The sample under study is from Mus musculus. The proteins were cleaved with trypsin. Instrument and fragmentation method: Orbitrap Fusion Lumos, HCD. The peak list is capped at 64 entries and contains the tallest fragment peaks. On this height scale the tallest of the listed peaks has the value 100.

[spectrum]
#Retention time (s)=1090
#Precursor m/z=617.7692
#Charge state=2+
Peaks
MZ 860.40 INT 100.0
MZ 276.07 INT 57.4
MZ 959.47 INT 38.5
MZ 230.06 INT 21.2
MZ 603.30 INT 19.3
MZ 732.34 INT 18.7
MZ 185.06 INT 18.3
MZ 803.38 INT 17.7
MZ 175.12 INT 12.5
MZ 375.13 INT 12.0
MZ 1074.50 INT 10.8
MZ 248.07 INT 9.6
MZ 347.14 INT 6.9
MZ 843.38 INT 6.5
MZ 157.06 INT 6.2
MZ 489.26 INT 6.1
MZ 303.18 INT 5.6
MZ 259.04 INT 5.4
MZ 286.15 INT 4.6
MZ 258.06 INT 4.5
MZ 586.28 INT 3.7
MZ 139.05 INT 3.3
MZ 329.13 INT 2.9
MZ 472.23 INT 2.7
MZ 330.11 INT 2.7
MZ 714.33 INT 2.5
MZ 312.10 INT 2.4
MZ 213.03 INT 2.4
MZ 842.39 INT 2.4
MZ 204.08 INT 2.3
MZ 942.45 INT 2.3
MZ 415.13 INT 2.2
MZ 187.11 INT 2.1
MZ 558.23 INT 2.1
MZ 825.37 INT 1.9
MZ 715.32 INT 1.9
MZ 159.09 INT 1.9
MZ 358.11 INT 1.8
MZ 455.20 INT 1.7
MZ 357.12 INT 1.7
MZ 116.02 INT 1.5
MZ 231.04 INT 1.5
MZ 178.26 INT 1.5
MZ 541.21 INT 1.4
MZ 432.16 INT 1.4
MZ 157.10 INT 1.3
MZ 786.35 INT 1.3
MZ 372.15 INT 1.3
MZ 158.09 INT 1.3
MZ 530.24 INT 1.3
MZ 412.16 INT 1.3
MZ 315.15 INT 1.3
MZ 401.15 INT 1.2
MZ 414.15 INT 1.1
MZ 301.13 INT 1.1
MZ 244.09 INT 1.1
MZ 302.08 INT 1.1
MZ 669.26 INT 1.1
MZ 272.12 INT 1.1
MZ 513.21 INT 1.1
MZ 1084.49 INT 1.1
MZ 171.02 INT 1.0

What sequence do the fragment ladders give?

The precursor m/z of 617.7692 at charge 2+ translates to a neutral mass of 1233.524 Da.

Series: y; read from: C-terminus; start: water plus a proton (19.018):
y1 175.12: +156.10 = R
y2 303.18: +128.06 = Q
y3 489.26: +186.08 = W
y4 603.30: +114.04 = N
y5 732.34: +129.04 = E
y6 803.38: +71.04 = A
y7 860.40: +57.02 = G
y8 959.47: +99.07 = V
y9 1074.50: +115.03 = D
What remains between the final y ion and the whole peptide (MH+)? 160.03 = C(+57.02)

b-ion series, N-terminus onward, starting at 1.007 (a proton):
b2 276.07: +275.06 = a gap consistent with C(+57.02) + D
b3 375.13: +99.06 = V
b4 432.16: +57.03 = G

The match is the peptide C(+57.02)DVGAENWQR. Its calculated mass is 1233.520 Da.

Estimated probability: 99%
Peak labels: {"157.10": "internal VG", "158.09": "y1-17", "159.09": "immonium W", "175.12": "y1", "244.09": "internal EN", "248.07": "a2", "258.06": "b2-18", "272.12": "internal DVG", "276.07": "b2", "286.15": "y2-17", "301.13": "internal NW", "303.18": "y2", "315.15": "internal WQ", "347.14": "a3", "357.12": "b3-18", "372.15": "internal GAEN", "375.13": "b3", "414.15": "b4-18", "432.16": "b4", "472.23": "y3-17", "489.26": "y3", "558.23": "internal ENWQ", "586.28": "y4-17", "603.30": "y4", "714.33": "y5-18", "715.32": "y5-17", "732.34": "y5", "786.35": "y6-17", "803.38": "y6", "842.39": "y7-18", "843.38": "y7-17", "860.40": "y7", "942.45": "y8-17", "959.47": "y8", "1074.50": "y9"}